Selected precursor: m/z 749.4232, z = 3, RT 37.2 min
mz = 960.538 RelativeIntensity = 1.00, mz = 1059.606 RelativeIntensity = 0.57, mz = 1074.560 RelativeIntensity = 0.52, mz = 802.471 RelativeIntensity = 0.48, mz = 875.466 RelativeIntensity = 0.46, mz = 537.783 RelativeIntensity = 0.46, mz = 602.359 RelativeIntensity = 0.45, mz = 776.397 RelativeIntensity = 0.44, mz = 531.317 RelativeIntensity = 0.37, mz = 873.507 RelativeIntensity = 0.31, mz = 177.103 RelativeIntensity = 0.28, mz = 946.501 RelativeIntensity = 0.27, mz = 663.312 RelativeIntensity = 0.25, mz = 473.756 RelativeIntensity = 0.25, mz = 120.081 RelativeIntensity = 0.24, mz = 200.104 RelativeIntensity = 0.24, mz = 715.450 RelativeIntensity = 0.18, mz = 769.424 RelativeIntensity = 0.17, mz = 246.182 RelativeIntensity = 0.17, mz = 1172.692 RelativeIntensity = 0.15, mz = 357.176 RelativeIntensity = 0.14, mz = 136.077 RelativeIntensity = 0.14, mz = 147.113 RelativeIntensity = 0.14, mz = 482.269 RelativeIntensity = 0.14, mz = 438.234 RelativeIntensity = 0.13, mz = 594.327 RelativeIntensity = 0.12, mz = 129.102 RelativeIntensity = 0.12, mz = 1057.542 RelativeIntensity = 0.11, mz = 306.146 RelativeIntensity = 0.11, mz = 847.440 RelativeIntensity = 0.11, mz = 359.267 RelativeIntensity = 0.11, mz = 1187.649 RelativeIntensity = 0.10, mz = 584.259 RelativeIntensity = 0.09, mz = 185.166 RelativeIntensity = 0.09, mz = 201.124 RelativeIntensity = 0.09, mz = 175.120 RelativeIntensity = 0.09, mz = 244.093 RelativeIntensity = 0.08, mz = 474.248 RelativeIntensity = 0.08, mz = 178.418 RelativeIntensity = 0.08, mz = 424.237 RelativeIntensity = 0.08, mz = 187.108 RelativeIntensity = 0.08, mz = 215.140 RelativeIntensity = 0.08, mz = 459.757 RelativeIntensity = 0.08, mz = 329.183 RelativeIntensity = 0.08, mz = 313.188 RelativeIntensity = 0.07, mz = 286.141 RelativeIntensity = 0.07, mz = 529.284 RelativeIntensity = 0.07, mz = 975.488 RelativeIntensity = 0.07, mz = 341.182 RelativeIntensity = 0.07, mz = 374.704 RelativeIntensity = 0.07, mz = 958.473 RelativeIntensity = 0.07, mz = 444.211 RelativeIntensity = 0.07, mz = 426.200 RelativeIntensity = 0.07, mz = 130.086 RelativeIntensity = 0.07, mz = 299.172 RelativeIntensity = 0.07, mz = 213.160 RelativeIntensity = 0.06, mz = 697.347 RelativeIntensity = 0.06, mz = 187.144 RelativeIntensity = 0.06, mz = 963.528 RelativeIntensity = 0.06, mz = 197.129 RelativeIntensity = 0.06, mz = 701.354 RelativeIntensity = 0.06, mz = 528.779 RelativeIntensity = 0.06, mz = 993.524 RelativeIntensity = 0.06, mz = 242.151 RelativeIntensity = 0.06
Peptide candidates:
#1 (+57.02)-FTNKDIVAQIVSASIAGDIVK (prob. 35%)
#2 FTNKD(+57.02)IVAQIVSASIAGDIVK (prob. 15%)
#3 FTNK(+57.02)DIVAQIVSASIAGDIVK (prob. 10%)
#4 anything else (prob. 40%)
Ions assigned for the leading candidate: 120.081: Imm-F, 129.102: y1-H2O, 130.086: y1-NH3, 147.113: y1, 177.103: a1, 185.166: int IV-CO, 187.108: int VS, 200.104: int AQ, 201.124: int SI, 213.160: int IV, 242.151: int QI, 244.093: int AGD, 246.182: y2, 286.141: int GDI, 299.172: int VAQ, 306.146: b2, 313.188: int AQI, 329.183: int SIAG, 357.176: int IAGD, 359.267: y3, 438.234: b7²⁺, 473.756: b8²⁺, 528.779: b9-H2O²⁺, 529.284: b9-H2O²⁺ iso1, 531.317: y5, 537.783: b9²⁺, 594.327: b10²⁺, 663.312: b5, 776.397: b6, 802.471: y8, 873.507: y9, 875.466: b7, 946.501: b8, 960.538: y10, 1057.542: b9-NH3, 1059.606: y11, 1074.560: b9, 1172.692: y12, 1187.649: b10

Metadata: The sample was sourced from Arabidopsis thaliana. Sample conditions: strain: Col-0; extract: anti-FLAG immunoprecipitation of pupylated proteins. The enzyme used for digestion was trypsin. Run on Orbitrap Fusion Lumos, fragmented with HCD.